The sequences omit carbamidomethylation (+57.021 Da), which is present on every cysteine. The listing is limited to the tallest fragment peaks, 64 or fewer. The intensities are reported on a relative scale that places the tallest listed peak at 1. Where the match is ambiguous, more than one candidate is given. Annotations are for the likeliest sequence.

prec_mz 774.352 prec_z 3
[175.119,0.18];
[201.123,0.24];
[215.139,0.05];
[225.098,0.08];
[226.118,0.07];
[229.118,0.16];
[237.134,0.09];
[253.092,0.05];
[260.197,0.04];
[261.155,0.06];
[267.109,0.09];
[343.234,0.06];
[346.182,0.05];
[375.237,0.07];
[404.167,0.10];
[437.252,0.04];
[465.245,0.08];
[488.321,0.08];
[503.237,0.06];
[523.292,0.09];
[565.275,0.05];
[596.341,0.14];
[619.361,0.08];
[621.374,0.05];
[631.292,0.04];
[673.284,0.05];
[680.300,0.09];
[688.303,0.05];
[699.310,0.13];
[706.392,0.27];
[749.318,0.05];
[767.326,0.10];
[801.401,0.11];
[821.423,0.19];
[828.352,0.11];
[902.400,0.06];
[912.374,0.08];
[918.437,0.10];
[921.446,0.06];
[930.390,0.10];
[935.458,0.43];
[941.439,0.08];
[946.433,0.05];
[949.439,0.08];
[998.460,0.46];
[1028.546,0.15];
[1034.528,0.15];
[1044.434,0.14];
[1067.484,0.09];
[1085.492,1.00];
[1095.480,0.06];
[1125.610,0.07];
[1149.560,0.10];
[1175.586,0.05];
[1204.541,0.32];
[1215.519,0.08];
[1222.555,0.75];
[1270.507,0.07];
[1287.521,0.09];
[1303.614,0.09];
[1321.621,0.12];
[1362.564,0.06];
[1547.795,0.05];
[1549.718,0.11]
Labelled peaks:
ion	m/z
y1	175.119
y3	375.237
y4	488.321
b6	565.275
y5	619.361
b7	680.300
y6	706.392
b8-H2O	749.318
b8	767.326
y7	821.423
a9	902.400
b9-H2O	912.374
y8-NH3	918.437
b9	930.390
y8	935.458
y9	1034.528
b10	1044.434
y10	1149.560
b12-NH3	1270.507
b12	1287.521
Proposed peptides:
- AGALDHDSYNQDVNDSMLISR	99%
Modifications: none
Formula: C95H149N29O37S
Bond coverage: 14 of 20
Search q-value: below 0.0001

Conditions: Material from Schistosoma mansoni was analysed. The enzyme used for digestion was trypsin.